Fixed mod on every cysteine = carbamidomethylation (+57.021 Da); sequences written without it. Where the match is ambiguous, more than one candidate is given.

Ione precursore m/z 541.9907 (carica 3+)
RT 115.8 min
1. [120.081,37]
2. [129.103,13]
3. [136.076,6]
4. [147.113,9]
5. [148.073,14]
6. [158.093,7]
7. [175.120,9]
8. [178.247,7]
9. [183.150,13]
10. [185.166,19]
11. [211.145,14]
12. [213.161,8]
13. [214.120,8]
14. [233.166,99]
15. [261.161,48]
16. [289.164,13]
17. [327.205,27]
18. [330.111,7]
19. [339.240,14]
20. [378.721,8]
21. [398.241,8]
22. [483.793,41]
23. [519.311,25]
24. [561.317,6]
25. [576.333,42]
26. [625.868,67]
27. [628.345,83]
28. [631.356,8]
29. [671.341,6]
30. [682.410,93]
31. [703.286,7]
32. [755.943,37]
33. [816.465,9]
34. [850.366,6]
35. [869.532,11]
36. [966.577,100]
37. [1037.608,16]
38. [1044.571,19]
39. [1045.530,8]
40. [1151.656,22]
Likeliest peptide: LFIVNAPLKPIENR
Conf.: secure
Could also be: none found
Chemical formula: C76H126N20O19; Bond coverage: 11 of 13; Protein match: BAAT/acyl-CoA thioester hydrolase protein (C31H5.6, B3WFZ3); Position in protein: 416-429; Taxon: Caenorhabditis elegans; Neutral mass: 1622.950 Da
Peak annotations: 120.081 -> imm(F); 158.093 -> y1-NH3; 175.120 -> y1; 183.150 -> internal-PL-CO; 185.166 -> internal-IV-CO; 211.145 -> internal-PL; 213.161 -> internal-IV; 214.120 -> internal-VN; 233.166 -> a2; 261.161 -> b2; 289.164 -> y2; 327.205 -> internal-IVN; 339.240 -> internal-PLK; 378.721 -> y6++; 398.241 -> internal-IVNA; 483.793 -> y8++; 519.311 -> y9++; 576.333 -> y10++; 625.868 -> y11++; 628.345 -> y5; 682.410 -> y12++; 755.943 -> y13++; 869.532 -> y7; 966.577 -> y8; 1037.608 -> y9; 1151.656 -> y10

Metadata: The sample analysed here came from Caenorhabditis elegans. Conditions of this sample: material: whole body; genotype: wild type; treatment: Pseudomonas lurida MYb11; time: 12 h post L4 (young adult); medium: peptone-free medium plates. Digestion of the proteins employed trypsin. MS2 spectra: HCD, acquired on Orbitrap Fusion Lumos.